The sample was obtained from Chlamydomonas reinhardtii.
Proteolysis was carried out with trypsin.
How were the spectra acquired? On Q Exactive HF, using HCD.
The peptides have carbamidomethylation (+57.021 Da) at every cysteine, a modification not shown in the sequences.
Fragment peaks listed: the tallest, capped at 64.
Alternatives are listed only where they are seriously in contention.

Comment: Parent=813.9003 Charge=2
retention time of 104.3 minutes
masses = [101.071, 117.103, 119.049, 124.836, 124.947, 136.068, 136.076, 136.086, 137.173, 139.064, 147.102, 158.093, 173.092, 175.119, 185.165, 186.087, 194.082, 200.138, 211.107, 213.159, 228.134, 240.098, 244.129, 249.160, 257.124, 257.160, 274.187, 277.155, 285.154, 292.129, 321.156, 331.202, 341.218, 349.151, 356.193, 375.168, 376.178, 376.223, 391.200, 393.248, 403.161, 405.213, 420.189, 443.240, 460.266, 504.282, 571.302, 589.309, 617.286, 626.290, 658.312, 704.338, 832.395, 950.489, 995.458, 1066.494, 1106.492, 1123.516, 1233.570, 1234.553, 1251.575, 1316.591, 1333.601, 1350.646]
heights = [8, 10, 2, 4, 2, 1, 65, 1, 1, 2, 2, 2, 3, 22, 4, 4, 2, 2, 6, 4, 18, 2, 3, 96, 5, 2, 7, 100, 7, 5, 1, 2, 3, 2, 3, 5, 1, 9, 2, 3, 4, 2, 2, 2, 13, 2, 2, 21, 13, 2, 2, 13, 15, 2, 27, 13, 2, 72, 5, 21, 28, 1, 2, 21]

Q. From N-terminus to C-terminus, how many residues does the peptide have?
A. Peptide length = 13 residues.

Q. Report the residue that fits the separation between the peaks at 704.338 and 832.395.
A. The spacing comes out at 128.057. That corresponds to glutamine (Q), residue mass 128.059.

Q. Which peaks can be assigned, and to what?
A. 175.12 (y(1)) | 274.19 (y(2)) | 460.27 (y(3)) | 589.31 (y(4)) | 704.34 (y(5)) | 832.40 (y(6)) | 995.46 (y(7)) | 1066.49 (y(8)) | 1123.52 (y(9)) | 1251.58 (y(10)) | 626.29 (y(10)(2+)) | 1350.65 (y(11)) | 277.16 (b(2)) | 376.22 (b(3)) | 504.28 (b(4)) | 158.09 (y(1)-NH3) | 257.16 (y(2)-NH3) | 443.24 (y(3)-NH3) | 571.30 (y(4)-H2O) | 1106.49 (y(9)-NH3) | 1233.57 (y(10)-H2O) | 1234.55 (y(10)-NH3) | 617.29 (y(10)-H2O(2+)) | 249.16 (a(2)) | 185.17 (internal LV-CO) | 186.09 (internal QG) | 200.14 (internal VQ-CO) | 213.16 (internal LV) | 228.13 (internal VQ) | 257.12 (internal QGA) | 285.15 (internal VQG) | 292.13 (internal YQ) | 341.22 (internal LVQ) | 356.19 (internal VQGA) | 420.19 (internal QGAY) | 101.07 (Imm-Q) | 136.08 (Imm-Y)

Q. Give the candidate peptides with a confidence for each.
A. YLVQGAYQDEWVR
Confidence: 0.99

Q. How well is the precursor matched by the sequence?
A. Calculated m/z: 813.8992; error: +1.4 ppm.

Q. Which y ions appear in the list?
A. y1, y2, y3, y4, y5, y6, y7, y8, y9, y10 and y11.

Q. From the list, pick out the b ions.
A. b2, b3 and b4.